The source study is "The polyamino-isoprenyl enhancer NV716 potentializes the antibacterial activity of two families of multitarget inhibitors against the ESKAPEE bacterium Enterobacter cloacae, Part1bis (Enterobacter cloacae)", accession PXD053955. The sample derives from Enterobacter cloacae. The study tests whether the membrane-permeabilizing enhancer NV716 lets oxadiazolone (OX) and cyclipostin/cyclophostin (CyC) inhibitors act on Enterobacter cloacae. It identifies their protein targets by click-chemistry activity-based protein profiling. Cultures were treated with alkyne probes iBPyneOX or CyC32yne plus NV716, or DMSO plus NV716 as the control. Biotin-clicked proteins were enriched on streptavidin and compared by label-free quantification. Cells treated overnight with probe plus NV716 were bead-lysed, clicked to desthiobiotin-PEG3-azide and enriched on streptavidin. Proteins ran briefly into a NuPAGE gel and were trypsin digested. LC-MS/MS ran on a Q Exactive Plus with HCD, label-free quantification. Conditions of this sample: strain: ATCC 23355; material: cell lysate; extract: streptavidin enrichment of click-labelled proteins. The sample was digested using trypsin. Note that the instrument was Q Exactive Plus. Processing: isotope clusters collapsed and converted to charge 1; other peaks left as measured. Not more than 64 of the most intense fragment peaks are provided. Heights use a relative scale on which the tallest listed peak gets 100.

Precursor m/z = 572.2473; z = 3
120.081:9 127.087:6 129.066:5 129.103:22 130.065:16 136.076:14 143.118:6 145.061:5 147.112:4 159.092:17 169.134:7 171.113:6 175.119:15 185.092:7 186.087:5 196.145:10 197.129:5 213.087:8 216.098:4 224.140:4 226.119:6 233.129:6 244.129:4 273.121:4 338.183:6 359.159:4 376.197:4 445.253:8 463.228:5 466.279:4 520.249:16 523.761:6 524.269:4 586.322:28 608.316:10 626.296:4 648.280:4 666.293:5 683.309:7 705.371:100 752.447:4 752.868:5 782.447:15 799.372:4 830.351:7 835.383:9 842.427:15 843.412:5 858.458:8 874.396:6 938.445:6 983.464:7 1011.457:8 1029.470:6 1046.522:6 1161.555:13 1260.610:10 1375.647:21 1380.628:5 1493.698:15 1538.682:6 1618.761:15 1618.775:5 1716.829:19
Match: (+57.02)-AGYDMWPGPYGSGGSR
Certainty: less likely, 35%
Precursor neutral mass: 1713.720 Da
Fragment assignments: 129.066 -> b1; 136.076 -> imm. Y; 159.092 -> imm. W; 175.119 -> y1; 186.087 -> b2; 376.197 -> y4; 463.228 -> y5; 520.249 -> y6; 666.293 -> y7-17; 683.309 -> y7